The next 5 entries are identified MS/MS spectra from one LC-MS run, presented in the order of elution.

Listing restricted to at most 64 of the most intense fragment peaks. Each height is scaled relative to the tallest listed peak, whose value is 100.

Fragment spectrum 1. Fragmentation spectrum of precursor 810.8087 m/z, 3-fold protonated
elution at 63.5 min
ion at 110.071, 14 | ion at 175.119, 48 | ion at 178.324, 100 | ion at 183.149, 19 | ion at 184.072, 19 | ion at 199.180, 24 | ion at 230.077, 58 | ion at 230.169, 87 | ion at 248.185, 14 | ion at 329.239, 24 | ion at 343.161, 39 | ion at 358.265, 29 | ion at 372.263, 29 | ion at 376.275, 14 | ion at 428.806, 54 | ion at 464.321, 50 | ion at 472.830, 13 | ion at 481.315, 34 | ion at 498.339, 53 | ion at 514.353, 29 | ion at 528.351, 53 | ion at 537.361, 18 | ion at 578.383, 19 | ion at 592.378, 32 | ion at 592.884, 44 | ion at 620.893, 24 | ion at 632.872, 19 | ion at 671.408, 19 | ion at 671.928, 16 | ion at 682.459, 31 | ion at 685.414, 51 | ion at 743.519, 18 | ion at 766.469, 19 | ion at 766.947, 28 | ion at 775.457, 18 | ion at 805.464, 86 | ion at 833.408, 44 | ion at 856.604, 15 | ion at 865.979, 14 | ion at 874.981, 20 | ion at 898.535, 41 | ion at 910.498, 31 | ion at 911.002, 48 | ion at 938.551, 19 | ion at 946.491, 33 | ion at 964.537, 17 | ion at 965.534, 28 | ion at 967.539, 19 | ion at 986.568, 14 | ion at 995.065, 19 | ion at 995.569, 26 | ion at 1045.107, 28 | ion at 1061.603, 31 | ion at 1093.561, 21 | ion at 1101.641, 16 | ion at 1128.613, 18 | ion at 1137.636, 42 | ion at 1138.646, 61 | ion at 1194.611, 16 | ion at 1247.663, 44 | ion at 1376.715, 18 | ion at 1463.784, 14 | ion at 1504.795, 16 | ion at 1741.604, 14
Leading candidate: (+229.16)-GK(+229.16)VLAQQGEYSEAIPILR - 0.99
Intensity explained: 45%; Protein's organism: Homo sapiens; Residues whose order the peaks leave open: G1-V3, S11-E12, P15-L17
Peak assignments:
ion at 110.071, 14 [unassigned] | ion at 175.119, 48 [y1] | ion at 178.324, 100 [unassigned] | ion at 183.149, 19 [unassigned] | ion at 184.072, 19 [unassigned] | ion at 199.180, 24 [unassigned] | ion at 230.077, 58 [unassigned] | ion at 230.169, 87 [whole tag] | ion at 248.185, 14 [unassigned] | ion at 329.239, 24 [unassigned] | ion at 343.161, 39 [unassigned] | ion at 358.265, 29 [unassigned] | ion at 372.263, 29 [b3^2+] | ion at 376.275, 14 [unassigned] | ion at 428.806, 54 [b4^2+] | ion at 464.321, 50 [b5^2+] | ion at 472.830, 13 [unassigned] | ion at 481.315, 34 [y4-NH3] | ion at 498.339, 53 [y4] | ion at 514.353, 29 [unassigned] | ion at 528.351, 53 [b6^2+] | ion at 537.361, 18 [unassigned] | ion at 578.383, 19 [unassigned] | ion at 592.378, 32 [b7^2+] | ion at 592.884, 44 [b7^2+ isotope] | ion at 620.893, 24 [b8^2+] | ion at 632.872, 19 [unassigned] | ion at 671.408, 19 [unassigned] | ion at 671.928, 16 [unassigned] | ion at 682.459, 31 [y6] | ion at 685.414, 51 [b9^2+] | ion at 743.519, 18 [b3] | ion at 766.469, 19 [unassigned] | ion at 766.947, 28 [b10^2+] | ion at 775.457, 18 [unassigned] | ion at 805.464, 86 [unassigned] | ion at 833.408, 44 [unassigned] | ion at 856.604, 15 [b4] | ion at 865.979, 14 [b12-H2O^2+] | ion at 874.981, 20 [b12^2+] | ion at 898.535, 41 [y8] | ion at 910.498, 31 [b13^2+] | ion at 911.002, 48 [b13^2+ isotope] | ion at 938.551, 19 [unassigned] | ion at 946.491, 33 [unassigned] | ion at 964.537, 17 [unassigned] | ion at 965.534, 28 [unassigned] | ion at 967.539, 19 [unassigned] | ion at 986.568, 14 [unassigned] | ion at 995.065, 19 [unassigned] | ion at 995.569, 26 [unassigned] | ion at 1045.107, 28 [unassigned] | ion at 1061.603, 31 [y9] | ion at 1093.561, 21 [unassigned] | ion at 1101.641, 16 [unassigned] | ion at 1128.613, 18 [unassigned] | ion at 1137.636, 42 [unassigned] | ion at 1138.646, 61 [unassigned] | ion at 1194.611, 16 [unassigned] | ion at 1247.663, 44 [y11] | ion at 1376.715, 18 [unassigned] | ion at 1463.784, 14 [unassigned] | ion at 1504.795, 16 [unassigned] | ion at 1741.604, 14 [unassigned]

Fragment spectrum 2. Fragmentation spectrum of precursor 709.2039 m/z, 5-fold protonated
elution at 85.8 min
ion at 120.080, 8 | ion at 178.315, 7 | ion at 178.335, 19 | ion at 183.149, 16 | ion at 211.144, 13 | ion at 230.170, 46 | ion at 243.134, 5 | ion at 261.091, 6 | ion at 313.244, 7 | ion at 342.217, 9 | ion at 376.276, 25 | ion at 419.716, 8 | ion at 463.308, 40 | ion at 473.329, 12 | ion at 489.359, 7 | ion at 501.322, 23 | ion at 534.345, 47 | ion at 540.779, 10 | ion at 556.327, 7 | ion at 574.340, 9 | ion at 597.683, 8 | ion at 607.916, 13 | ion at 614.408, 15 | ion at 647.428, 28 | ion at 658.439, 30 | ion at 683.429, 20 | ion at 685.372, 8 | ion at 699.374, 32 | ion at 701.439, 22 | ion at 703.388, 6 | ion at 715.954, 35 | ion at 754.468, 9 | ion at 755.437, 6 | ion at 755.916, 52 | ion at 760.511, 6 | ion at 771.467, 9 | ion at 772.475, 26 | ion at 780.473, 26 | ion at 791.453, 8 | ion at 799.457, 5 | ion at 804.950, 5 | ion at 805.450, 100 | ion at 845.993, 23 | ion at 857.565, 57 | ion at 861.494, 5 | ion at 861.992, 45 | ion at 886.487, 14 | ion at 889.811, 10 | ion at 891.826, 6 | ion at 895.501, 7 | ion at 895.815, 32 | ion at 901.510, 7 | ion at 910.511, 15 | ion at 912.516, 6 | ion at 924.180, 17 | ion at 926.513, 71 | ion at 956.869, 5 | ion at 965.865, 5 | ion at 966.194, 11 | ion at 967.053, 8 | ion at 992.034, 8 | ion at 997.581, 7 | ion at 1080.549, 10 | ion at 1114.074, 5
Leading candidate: (+229.16)-ASLLSAPPC(+57.02)RDIVIEMEDTK(+229.16)PLLASK(+229.16) - 0.99
Intensity explained: 84%; Protein's organism: Homo sapiens; Residues whose order the peaks leave open: A1-L3, P8-D11
Peak assignments:
ion at 120.080, 8 [unassigned] | ion at 178.315, 7 [unassigned] | ion at 178.335, 19 [unassigned] | ion at 183.149, 16 [int. PL-CO] | ion at 211.144, 13 [int. PL] | ion at 230.170, 46 [whole tag] | ion at 243.134, 5 [int. IE] | ion at 261.091, 6 [int. EM] | ion at 313.244, 7 [unassigned] | ion at 342.217, 9 [unassigned] | ion at 376.276, 25 [y1] | ion at 419.716, 8 [unassigned] | ion at 463.308, 40 [y2] | ion at 473.329, 12 [a3] | ion at 489.359, 7 [unassigned] | ion at 501.322, 23 [b3] | ion at 534.345, 47 [y3] | ion at 540.779, 10 [unassigned] | ion at 556.327, 7 [int. DTK(+229.16)-H2O] | ion at 574.340, 9 [int. DTK(+229.16)] | ion at 597.683, 8 [unassigned] | ion at 607.916, 13 [y7^2+] | ion at 614.408, 15 [b4] | ion at 647.428, 28 [y4] | ion at 658.439, 30 [y8^2+] | ion at 683.429, 20 [b5-H2O] | ion at 685.372, 8 [unassigned] | ion at 699.374, 32 [b11^2+] | ion at 701.439, 22 [b5] | ion at 703.388, 6 [unassigned] | ion at 715.954, 35 [y9^2+] | ion at 754.468, 9 [b6-H2O] | ion at 755.437, 6 [unassigned] | ion at 755.916, 52 [b12^2+] | ion at 760.511, 6 [y5] | ion at 771.467, 9 [y10-H2O^2+] | ion at 772.475, 26 [b6] | ion at 780.473, 26 [y10^2+] | ion at 791.453, 8 [unassigned] | ion at 799.457, 5 [unassigned] | ion at 804.950, 5 [unassigned] | ion at 805.450, 100 [b13^2+] | ion at 845.993, 23 [y11^2+] | ion at 857.565, 57 [y6] | ion at 861.494, 5 [unassigned] | ion at 861.992, 45 [b14^2+] | ion at 886.487, 14 [unassigned] | ion at 889.811, 10 [unassigned] | ion at 891.826, 6 [y19^3+] | ion at 895.501, 7 [unassigned] | ion at 895.815, 32 [b20^3+] | ion at 901.510, 7 [y12-H2O^2+] | ion at 910.511, 15 [y12^2+] | ion at 912.516, 6 [unassigned] | ion at 924.180, 17 [y20^3+] | ion at 926.513, 71 [b15^2+] | ion at 956.869, 5 [unassigned] | ion at 965.865, 5 [b22^3+] | ion at 966.194, 11 [b22^3+ isotope] | ion at 967.053, 8 [y13^2+] | ion at 992.034, 8 [b16^2+] | ion at 997.581, 7 [unassigned] | ion at 1080.549, 10 [unassigned] | ion at 1114.074, 5 [b18^2+]

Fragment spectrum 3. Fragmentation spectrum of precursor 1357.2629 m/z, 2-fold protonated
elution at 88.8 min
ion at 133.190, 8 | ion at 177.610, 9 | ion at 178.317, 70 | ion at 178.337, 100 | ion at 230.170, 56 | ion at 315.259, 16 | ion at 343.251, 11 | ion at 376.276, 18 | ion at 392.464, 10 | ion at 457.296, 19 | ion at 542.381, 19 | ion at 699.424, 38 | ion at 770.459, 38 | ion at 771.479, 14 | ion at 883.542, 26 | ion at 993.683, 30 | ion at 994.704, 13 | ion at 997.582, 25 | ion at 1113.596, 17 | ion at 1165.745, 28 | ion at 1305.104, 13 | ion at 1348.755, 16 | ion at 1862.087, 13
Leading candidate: (+229.16)-LNLEAINYMAADGDFK(+229.16)IK(+229.16) - 0.99
Intensity explained: 56%; Protein's organism: Homo sapiens; Residues whose order the peaks leave open: L3-E4, Y8-D12, G13-D14, F15-I17
Peak assignments:
ion at 133.190, 8 [unassigned] | ion at 177.610, 9 [unassigned] | ion at 178.317, 70 [unassigned] | ion at 178.337, 100 [unassigned] | ion at 230.170, 56 [whole tag] | ion at 315.259, 16 [a1] | ion at 343.251, 11 [b1] | ion at 376.276, 18 [y1] | ion at 392.464, 10 [unassigned] | ion at 457.296, 19 [b2] | ion at 542.381, 19 [a3] | ion at 699.424, 38 [b4] | ion at 770.459, 38 [b5] | ion at 771.479, 14 [unassigned] | ion at 883.542, 26 [b6] | ion at 993.683, 30 [y4] | ion at 994.704, 13 [unassigned] | ion at 997.582, 25 [b7] | ion at 1113.596, 17 [unassigned] | ion at 1165.745, 28 [y6] | ion at 1305.104, 13 [unassigned] | ion at 1348.755, 16 [precursor-NH3^2+] | ion at 1862.087, 13 [unassigned]

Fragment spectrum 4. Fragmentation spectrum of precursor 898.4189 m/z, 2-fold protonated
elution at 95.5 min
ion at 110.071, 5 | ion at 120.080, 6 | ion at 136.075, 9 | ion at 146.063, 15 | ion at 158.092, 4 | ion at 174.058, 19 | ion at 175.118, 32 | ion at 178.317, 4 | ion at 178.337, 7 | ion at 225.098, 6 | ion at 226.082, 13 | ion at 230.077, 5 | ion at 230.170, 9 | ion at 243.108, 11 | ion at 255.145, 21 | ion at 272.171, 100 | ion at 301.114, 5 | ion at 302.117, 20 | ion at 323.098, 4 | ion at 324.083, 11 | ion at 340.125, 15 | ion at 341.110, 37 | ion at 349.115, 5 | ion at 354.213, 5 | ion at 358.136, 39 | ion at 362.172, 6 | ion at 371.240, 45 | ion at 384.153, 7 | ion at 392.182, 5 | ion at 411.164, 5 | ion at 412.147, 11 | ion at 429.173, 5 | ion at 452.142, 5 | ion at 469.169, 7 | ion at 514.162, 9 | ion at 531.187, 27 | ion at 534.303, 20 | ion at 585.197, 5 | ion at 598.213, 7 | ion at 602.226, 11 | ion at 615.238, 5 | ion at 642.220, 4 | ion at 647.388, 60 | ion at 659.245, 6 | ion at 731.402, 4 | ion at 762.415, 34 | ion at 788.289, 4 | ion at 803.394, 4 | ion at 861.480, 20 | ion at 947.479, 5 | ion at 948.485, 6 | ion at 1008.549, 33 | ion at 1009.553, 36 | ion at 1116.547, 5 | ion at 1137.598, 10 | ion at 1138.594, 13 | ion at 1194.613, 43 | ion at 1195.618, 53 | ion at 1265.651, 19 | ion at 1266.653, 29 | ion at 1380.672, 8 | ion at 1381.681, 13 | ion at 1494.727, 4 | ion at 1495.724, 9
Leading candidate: (+42.01)-MQNDAGEFVDLYVPR - 0.99
Intensity explained: 81%; Protein's organism: Homo sapiens; Residues whose order the peaks leave open: none
Peak assignments:
ion at 110.071, 5 [unassigned] | ion at 120.080, 6 [imm. F] | ion at 136.075, 9 [imm. Y] | ion at 146.063, 15 [a1] | ion at 158.092, 4 [y1-NH3] | ion at 174.058, 19 [b1] | ion at 175.118, 32 [y1] | ion at 178.317, 4 [unassigned] | ion at 178.337, 7 [unassigned] | ion at 225.098, 6 [unassigned] | ion at 226.082, 13 [unassigned] | ion at 230.077, 5 [int. ND] | ion at 230.170, 9 [unassigned] | ion at 243.108, 11 [int. QN] | ion at 255.145, 21 [y2-NH3] | ion at 272.171, 100 [y2] | ion at 301.114, 5 [int. NDA] | ion at 302.117, 20 [b2] | ion at 323.098, 4 [unassigned] | ion at 324.083, 11 [unassigned] | ion at 340.125, 15 [unassigned] | ion at 341.110, 37 [unassigned] | ion at 349.115, 5 [unassigned] | ion at 354.213, 5 [y3-NH3] | ion at 358.136, 39 [int. QND] | ion at 362.172, 6 [int. FVD] | ion at 371.240, 45 [y3] | ion at 384.153, 7 [unassigned] | ion at 392.182, 5 [int. DLY] | ion at 411.164, 5 [unassigned] | ion at 412.147, 11 [unassigned] | ion at 429.173, 5 [int. QNDA] | ion at 452.142, 5 [unassigned] | ion at 469.169, 7 [unassigned] | ion at 514.162, 9 [b4-NH3] | ion at 531.187, 27 [b4] | ion at 534.303, 20 [y4] | ion at 585.197, 5 [b5-NH3] | ion at 598.213, 7 [unassigned] | ion at 602.226, 11 [b5] | ion at 615.238, 5 [unassigned] | ion at 642.220, 4 [b6-NH3] | ion at 647.388, 60 [y5] | ion at 659.245, 6 [b6] | ion at 731.402, 4 [unassigned] | ion at 762.415, 34 [y6] | ion at 788.289, 4 [b7] | ion at 803.394, 4 [unassigned] | ion at 861.480, 20 [y7] | ion at 947.479, 5 [unassigned] | ion at 948.485, 6 [unassigned] | ion at 1008.549, 33 [y8] | ion at 1009.553, 36 [y8 isotope] | ion at 1116.547, 5 [unassigned] | ion at 1137.598, 10 [y9] | ion at 1138.594, 13 [y9 isotope] | ion at 1194.613, 43 [y10] | ion at 1195.618, 53 [y10 isotope] | ion at 1265.651, 19 [y11] | ion at 1266.653, 29 [y11 isotope] | ion at 1380.672, 8 [y12] | ion at 1381.681, 13 [y12 isotope] | ion at 1494.727, 4 [y13] | ion at 1495.724, 9 [unassigned]

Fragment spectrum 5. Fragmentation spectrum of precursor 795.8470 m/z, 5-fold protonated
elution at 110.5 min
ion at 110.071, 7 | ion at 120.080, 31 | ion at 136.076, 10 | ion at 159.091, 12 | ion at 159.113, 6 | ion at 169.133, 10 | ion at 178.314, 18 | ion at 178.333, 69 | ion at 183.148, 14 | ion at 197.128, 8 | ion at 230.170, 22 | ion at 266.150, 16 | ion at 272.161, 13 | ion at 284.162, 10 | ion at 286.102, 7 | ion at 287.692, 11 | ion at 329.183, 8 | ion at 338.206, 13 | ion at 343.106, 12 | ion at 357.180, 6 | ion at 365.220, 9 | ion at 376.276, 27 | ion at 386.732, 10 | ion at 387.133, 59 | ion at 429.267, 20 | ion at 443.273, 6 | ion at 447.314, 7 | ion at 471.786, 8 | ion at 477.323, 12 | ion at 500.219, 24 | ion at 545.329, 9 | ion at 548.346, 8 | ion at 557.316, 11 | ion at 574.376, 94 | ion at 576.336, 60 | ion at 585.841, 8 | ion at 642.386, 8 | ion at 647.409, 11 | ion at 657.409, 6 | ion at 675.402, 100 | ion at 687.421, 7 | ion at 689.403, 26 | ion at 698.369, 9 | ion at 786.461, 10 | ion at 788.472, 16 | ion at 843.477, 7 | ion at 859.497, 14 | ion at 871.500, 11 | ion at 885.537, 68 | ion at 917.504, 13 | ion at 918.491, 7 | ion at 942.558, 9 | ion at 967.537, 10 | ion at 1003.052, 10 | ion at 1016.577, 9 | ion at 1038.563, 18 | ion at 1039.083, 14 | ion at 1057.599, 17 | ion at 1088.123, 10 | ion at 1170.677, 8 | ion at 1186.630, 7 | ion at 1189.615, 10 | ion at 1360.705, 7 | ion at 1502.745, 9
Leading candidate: (+229.16)-AQFVPLPVSVSVEFAVAATDC(+57.02)IAK(+229.16)EVVDPTK(+229.16) - 0.99
Intensity explained: 55%; Protein's organism: Bos taurus; Residues whose order the peaks leave open: A1-Q2, P5-L6, P7-V16, T19-D20, C21-A23, E25-V26
Peak assignments:
ion at 110.071, 7 [unassigned] | ion at 120.080, 31 [imm. F] | ion at 136.076, 10 [unassigned] | ion at 159.091, 12 [unassigned] | ion at 159.113, 6 [unassigned] | ion at 169.133, 10 [int. VP-CO] | ion at 178.314, 18 [unassigned] | ion at 178.333, 69 [unassigned] | ion at 183.148, 14 [unassigned] | ion at 197.128, 8 [int. VP] | ion at 230.170, 22 [whole tag] | ion at 266.150, 16 [int. PVS-H2O] | ion at 272.161, 13 [unassigned] | ion at 284.162, 10 [int. PVS] | ion at 286.102, 7 [unassigned] | ion at 287.692, 11 [y3^2+] | ion at 329.183, 8 [unassigned] | ion at 338.206, 13 [unassigned] | ion at 343.106, 12 [unassigned] | ion at 357.180, 6 [unassigned] | ion at 365.220, 9 [unassigned] | ion at 376.276, 27 [y1] | ion at 386.732, 10 [unassigned] | ion at 387.133, 59 [unassigned] | ion at 429.267, 20 [b2] | ion at 443.273, 6 [unassigned] | ion at 447.314, 7 [unassigned] | ion at 471.786, 8 [unassigned] | ion at 477.323, 12 [y2] | ion at 500.219, 24 [unassigned] | ion at 545.329, 9 [unassigned] | ion at 548.346, 8 [a3] | ion at 557.316, 11 [unassigned] | ion at 574.376, 94 [y3] | ion at 576.336, 60 [b3] | ion at 585.841, 8 [unassigned] | ion at 642.386, 8 [unassigned] | ion at 647.409, 11 [a4] | ion at 657.409, 6 [int. AK(+229.16)EV] | ion at 675.402, 100 [b4] | ion at 687.421, 7 [y8^2+] | ion at 689.403, 26 [y4] | ion at 698.369, 9 [unassigned] | ion at 786.461, 10 [unassigned] | ion at 788.472, 16 [y5] | ion at 843.477, 7 [unassigned] | ion at 859.497, 14 [y11^2+] | ion at 871.500, 11 [unassigned] | ion at 885.537, 68 [b6] | ion at 917.504, 13 [unassigned] | ion at 918.491, 7 [unassigned] | ion at 942.558, 9 [unassigned] | ion at 967.537, 10 [y13^2+] | ion at 1003.052, 10 [y14^2+] | ion at 1016.577, 9 [y7] | ion at 1038.563, 18 [y15^2+] | ion at 1039.083, 14 [unassigned] | ion at 1057.599, 17 [unassigned] | ion at 1088.123, 10 [unassigned] | ion at 1170.677, 8 [unassigned] | ion at 1186.630, 7 [unassigned] | ion at 1189.615, 10 [unassigned] | ion at 1360.705, 7 [unassigned] | ion at 1502.745, 9 [unassigned]

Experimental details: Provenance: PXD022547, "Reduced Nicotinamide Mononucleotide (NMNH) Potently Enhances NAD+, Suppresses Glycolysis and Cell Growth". Species: Homo sapiens. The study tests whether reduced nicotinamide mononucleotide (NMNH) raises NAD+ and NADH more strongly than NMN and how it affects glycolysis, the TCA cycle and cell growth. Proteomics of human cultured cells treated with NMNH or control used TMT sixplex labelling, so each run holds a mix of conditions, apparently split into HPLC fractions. Proteins extracted in 8 M urea, reduced, alkylated, trypsin digested 14 h, TMT sixplex labelled, pooled, desalted, HPLC fractionated; nano-LC-MS/MS on Orbitrap Fusion Lumos in data-dependent acquisition. The protease here was trypsin. Instrument: Orbitrap Fusion Lumos (fragmentation by HCD).